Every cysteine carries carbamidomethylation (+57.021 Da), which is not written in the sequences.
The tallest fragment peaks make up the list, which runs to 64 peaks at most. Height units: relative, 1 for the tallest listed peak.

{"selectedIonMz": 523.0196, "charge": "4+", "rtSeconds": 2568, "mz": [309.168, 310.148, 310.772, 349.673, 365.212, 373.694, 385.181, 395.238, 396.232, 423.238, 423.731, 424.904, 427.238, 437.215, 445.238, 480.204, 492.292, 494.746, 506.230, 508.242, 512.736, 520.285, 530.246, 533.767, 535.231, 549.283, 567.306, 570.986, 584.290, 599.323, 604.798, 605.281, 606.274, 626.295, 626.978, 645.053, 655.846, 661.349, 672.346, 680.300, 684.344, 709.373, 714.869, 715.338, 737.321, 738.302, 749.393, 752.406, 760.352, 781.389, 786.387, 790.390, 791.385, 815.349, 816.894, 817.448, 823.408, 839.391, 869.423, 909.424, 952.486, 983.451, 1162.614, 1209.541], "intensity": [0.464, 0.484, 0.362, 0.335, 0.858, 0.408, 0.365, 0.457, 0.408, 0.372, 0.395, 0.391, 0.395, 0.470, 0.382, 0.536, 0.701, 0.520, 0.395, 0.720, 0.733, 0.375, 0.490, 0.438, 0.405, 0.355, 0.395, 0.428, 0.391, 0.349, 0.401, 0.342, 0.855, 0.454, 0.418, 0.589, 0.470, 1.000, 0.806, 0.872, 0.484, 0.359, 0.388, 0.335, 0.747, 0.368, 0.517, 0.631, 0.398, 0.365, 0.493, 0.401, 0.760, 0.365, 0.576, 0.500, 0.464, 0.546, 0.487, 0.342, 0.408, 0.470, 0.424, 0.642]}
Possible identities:
1. PITAHPEVFGLHENADITK, medium
Observed mass: 2088.049 Da
Ions assigned:
y6+	661.349
y7+ +E	790.390
y10++ +GLH	549.283
y12++ +VF	672.346
y17+++	626.978
b5+	520.285
b6++ +P	309.168
b7++ +E	373.694
b11+	1162.614
b13++ +HE	714.869
y8-H2O+	909.424
b4-H2O+	365.212
b6-H2O+	599.323
a5+	492.292

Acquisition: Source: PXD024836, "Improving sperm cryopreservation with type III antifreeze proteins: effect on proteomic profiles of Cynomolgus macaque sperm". The sample: organism: Macaca fascicularis; material: sperm. Digestion was done with trypsin. The instrument was timsTOF Pro.